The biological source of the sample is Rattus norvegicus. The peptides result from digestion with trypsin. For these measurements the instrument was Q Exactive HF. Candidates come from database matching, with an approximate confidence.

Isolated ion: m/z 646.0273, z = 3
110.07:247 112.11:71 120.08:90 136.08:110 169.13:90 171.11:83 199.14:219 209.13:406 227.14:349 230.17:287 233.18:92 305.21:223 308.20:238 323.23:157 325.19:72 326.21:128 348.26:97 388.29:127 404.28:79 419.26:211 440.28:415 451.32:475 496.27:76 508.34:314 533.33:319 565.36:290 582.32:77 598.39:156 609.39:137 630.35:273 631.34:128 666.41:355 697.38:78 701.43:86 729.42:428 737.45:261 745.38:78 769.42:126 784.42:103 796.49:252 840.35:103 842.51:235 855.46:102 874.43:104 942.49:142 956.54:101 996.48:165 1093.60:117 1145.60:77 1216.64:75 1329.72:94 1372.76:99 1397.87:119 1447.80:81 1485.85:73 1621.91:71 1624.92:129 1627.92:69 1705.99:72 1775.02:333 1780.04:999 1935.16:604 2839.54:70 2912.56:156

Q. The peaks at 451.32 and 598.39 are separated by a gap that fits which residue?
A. Observed 147.07, residue mass 147.07, matched to phenylalanine (F).

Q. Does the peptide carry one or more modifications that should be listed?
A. Yes, the peptide is modified: a TMTpro tag on the N-terminus and a TMTpro tag on K13.

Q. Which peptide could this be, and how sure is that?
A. (tmtpro)-YTAGSASPTPTFK(tmtpro)
Confidence in the match: 99%

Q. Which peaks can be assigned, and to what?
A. y1 at 451.32, y2 at 598.39, y4 at 796.49, b4 at 697.38, b5 at 784.42, b6 at 855.46, b7 at 942.49, a1 at 440.28, imm. F at 120.08, imm. Y at 136.08, whole tag at 305.21

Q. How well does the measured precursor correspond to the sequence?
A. Using the theoretical m/z of 646.0272, one obtains an error of +0.1 ppm.

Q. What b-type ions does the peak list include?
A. b4, b5, b6 and b7.

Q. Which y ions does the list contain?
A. y1, y2 and y4.